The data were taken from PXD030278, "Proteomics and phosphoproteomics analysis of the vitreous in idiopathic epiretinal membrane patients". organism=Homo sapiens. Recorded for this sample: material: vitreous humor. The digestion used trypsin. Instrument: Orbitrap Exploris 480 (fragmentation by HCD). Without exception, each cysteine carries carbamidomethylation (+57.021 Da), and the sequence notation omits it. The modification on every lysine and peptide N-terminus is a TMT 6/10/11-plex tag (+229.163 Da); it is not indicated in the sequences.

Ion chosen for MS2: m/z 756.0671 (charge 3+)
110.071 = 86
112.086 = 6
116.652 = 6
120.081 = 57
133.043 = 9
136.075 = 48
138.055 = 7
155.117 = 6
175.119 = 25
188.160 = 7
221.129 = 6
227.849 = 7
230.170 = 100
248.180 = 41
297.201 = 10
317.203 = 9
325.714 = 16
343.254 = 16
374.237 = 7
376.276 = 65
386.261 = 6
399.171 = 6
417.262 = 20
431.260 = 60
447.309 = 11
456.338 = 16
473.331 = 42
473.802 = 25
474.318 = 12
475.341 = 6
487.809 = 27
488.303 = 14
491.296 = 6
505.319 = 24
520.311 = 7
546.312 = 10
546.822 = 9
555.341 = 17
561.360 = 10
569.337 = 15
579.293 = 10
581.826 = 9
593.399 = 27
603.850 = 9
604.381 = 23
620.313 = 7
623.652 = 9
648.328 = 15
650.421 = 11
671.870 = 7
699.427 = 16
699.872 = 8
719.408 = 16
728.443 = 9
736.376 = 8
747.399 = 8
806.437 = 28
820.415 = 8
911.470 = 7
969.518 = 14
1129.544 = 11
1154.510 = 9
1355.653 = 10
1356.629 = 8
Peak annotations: 230.170 tag ion, 110.071 H immonium, 376.276 y1, 431.260 b6^2+, 136.075 Y immonium, 806.437 y5, 487.809 b7^2+, 593.399 b3, 505.319 y2, 604.381 y3, 343.254 b1, 719.408 y4, 456.338 b2, 325.714 b4^2+, 569.337 b8^2+, 969.518 y6, 650.421 b4, 1129.544 y7, 297.201 b3^2+, 133.043 C(cam) immonium, 374.237 b5^2+
Call: LIHGPNLYCYSDVEK
Confidence: very strong
Mods: only the fixed ones
Elemental formula: C97[13C]8H162N22[15N]2O29S
Calculated mass: 2265.1869 Da
Precursor mass error: -3.3 ppm
Share of listed intensity explained: 54%
Bond coverage: 14 of 14
From protein: Hemopexin (HPX, P02790)
Position in protein: 427-441
Organism: Homo sapiens
Precursor neutral mass: 2265.179 Da
Peptide ends: one end was not made by the enzyme